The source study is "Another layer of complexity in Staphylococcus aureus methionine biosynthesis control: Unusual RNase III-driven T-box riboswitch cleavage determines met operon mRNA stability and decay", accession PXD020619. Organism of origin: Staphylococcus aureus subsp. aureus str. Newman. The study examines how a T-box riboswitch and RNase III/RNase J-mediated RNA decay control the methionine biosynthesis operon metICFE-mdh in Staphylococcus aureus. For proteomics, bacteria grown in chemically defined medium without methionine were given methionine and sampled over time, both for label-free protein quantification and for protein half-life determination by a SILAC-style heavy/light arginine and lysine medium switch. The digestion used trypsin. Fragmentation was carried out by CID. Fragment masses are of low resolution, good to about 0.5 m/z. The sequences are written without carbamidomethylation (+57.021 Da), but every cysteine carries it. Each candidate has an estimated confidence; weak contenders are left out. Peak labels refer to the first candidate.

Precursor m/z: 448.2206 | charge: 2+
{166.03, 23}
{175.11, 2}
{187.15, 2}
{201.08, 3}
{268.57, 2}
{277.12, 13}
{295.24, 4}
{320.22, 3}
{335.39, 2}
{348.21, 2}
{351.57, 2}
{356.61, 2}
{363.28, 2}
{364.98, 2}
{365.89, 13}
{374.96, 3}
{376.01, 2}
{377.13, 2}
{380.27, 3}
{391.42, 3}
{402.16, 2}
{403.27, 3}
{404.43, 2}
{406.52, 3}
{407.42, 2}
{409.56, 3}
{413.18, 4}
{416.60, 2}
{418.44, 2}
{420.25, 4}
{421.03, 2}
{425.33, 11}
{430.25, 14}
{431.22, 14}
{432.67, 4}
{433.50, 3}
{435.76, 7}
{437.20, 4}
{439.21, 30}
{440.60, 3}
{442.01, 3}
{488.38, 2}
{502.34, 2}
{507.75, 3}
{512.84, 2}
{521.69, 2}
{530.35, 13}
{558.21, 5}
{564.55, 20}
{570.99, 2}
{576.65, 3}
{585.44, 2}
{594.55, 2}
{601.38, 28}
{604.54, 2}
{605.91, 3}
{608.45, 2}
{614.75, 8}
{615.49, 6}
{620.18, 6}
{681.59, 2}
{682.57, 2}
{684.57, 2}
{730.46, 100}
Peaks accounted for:
166.03: y(1)
277.12: y(2)-H2O
295.24: y(2)
348.21: y(3)-H2O
365.89: b(6)(2+) or y(3)
439.21: prec-H2O(2+)
530.35: b(4)
601.38: b(5)
608.45: y(5)
730.46: b(6)
Best candidate: MRELAEF
ID confidence: 95%
Formula: C39H62N10O12S
Theoretical neutral mass: 894.4269 Da
Precursor error: -0.3 ppm
Share of listed intensity explained: 52%
Bonds covered: 4 of 6
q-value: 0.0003
Protein: Pyruvate dehydrogenase E1 component subunit beta (NWMN_1422, A0A0H3KGN6)
Precursor neutral mass: 894.427 Da
Stretches of unproven order: M1-R2, E3-L4